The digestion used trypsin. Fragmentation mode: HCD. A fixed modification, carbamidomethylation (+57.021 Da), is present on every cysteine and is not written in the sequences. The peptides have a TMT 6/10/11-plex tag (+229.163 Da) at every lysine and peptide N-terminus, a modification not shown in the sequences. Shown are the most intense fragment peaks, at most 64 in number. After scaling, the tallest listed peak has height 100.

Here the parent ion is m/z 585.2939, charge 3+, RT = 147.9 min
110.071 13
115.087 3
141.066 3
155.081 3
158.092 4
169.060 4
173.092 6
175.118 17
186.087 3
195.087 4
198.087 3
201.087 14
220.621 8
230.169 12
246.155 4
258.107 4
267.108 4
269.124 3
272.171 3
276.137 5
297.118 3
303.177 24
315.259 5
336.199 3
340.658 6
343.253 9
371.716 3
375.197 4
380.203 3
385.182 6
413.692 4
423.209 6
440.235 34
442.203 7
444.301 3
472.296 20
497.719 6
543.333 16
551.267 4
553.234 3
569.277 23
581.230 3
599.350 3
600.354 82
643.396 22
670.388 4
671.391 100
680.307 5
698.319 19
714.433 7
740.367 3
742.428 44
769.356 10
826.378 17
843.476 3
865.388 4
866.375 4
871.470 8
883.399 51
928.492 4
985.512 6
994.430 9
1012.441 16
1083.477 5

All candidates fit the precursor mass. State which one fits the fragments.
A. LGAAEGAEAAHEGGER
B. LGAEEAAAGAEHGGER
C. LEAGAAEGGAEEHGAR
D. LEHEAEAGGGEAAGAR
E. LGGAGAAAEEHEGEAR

It's C: LEAGAAEGGAEEHGAR. Compare the matched b and y ions: 7 for A, 6 for B, 24 for C, 5 for D and 5 for E.

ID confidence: high
Labelled peaks: 110.071 (imm H) | 158.092 (y1-NH3) | 173.092 (internal EA-CO) | 175.118 (y1) | 186.087 (internal GGA) | 195.087 (internal HG) | 201.087 (internal EA) | 220.621 (y4++) | 230.169 (tag ion) | 246.155 (y2) | 258.107 (internal EAG) | 267.108 (internal EH) | 276.137 (y5-H2O++) | 303.177 (y3) | 315.259 (a1) | 340.658 (y6-H2O++) | 343.253 (b1) | 385.182 (y7++) | 413.692 (y8++) | 423.209 (y4-NH3) | 440.235 (y4) | 442.203 (y9++) | 444.301 (a2) | 472.296 (b2) | 497.719 (y10-H2O++) | 543.333 (b3) | 551.267 (y5-H2O) | 569.277 (y5) | 600.354 (b4) | 643.396 (a5) | 671.391 (b5) | 680.307 (y6-H2O) | 698.319 (y6) | 714.433 (a6) | 742.428 (b6) | 769.356 (y7) | 826.378 (y8) | 843.476 (a7) | 865.388 (y9-H2O) | 866.375 (y9-NH3) | 871.470 (b7) | 883.399 (y9) | 928.492 (b8) | 985.512 (b9) | 994.430 (y10-H2O) | 1012.441 (y10) | 1083.477 (y11)